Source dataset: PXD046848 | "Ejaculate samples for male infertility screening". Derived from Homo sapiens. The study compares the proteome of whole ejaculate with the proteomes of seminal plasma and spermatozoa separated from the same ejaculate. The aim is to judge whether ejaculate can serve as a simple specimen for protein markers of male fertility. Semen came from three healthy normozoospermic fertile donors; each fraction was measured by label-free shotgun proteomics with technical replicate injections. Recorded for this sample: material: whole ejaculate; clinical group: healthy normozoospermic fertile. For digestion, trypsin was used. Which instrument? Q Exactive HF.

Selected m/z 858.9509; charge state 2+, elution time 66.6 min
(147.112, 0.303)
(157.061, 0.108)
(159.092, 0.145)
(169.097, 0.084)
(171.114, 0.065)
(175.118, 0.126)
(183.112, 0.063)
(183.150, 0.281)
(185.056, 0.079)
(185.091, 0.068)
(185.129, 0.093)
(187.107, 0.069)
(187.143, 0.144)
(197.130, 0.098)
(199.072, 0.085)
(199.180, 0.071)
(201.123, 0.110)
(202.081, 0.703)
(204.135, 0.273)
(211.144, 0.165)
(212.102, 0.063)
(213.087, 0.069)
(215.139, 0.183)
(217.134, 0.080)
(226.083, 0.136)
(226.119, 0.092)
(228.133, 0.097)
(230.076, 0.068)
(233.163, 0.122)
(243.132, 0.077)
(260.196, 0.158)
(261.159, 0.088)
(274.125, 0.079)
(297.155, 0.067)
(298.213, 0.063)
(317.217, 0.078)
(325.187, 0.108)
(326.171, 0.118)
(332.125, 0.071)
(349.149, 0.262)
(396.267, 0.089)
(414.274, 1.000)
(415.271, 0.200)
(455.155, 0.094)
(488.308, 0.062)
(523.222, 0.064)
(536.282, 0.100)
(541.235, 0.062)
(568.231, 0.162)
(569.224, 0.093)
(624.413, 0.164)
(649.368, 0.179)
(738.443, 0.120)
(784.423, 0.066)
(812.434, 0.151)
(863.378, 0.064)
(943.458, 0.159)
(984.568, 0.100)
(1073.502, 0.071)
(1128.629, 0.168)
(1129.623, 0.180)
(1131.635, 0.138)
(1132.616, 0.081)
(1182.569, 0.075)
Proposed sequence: ENDNLFFVNPIPLGK (0.99)
Modifications: none
Theoretical neutral mass: 1715.8883 Da
Backbone bonds with an ion: 8 of 14
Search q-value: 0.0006
From protein: DnaJ homolog subfamily B member 13 (DNAJB13, P59910)
Taxon: Homo sapiens
Fragment assignments: 147.112 -> y(1) | 187.107 -> y(2)-NH3 | 204.135 -> y(2) | 226.083 -> b(2)-H2O | 317.217 -> y(3) | 325.187 -> int NPI | 414.274 -> y(4) | 455.155 -> b(4)-H2O | 568.231 -> b(5)-H2O | 569.224 -> b(5)-NH3 | 624.413 -> y(6) | 738.443 -> y(7) | 984.568 -> y(9) | 1131.635 -> y(10)